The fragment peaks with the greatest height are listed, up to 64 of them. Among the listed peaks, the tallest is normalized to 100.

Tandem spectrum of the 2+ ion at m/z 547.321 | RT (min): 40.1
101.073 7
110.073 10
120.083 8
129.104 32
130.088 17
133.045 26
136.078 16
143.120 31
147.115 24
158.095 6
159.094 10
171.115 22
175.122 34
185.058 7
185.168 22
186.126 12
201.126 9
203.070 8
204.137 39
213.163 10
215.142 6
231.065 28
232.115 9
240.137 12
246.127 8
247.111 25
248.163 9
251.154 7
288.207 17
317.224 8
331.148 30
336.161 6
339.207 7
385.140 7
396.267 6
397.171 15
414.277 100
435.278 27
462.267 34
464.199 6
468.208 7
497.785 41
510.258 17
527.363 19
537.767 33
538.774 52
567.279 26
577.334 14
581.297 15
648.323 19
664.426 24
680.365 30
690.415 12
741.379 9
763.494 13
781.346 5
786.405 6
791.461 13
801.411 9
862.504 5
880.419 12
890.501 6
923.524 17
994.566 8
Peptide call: VAC(cam)VHIPLGK
Conf.: 99%
Alternative assignments: none found
Molecular formula: C49H84N14O12S; Monoisotopic mass: 1092.6114 Da; Bonds covered: 9 of 9; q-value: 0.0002; Protein match: Free methionine-(R)-sulfoxide reductase (msrC, A0A1D2K8K0); Position in protein: 64-73; Protein's organism: Brochothrix thermosphacta; Observed mass: 1092.627 Da; Order not fixed by the main ion series: none
Peak identities: 110.073 = imm. H | 129.104 = y1-H2O | 130.088 = y1-NH3 | 133.045 = imm. C(cam) | 143.120 = a2 | 147.115 = y1 | 171.115 = b2 | 186.126 = y2-H2O | 204.137 = y2 | 251.154 = int(HI) | 317.224 = y3 | 331.148 = b3 | 396.267 = y4-H2O | 397.171 = int(C(cam)VH) | 414.277 = y4 | 462.267 = y8 2+ | 468.208 = int(AC(cam)VH) | 497.785 = y9 2+ | 510.258 = int(C(cam)VHI) | 527.363 = y5 | 567.279 = b5 | 664.426 = y6 | 680.365 = b6 | 763.494 = y7 | 862.504 = a8 | 890.501 = b8 | 923.524 = y8 | 994.566 = y9

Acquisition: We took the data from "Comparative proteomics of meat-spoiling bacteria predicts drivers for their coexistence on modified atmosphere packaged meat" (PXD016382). Protease: trypsin. Measured on Q Exactive HF-X (HCD).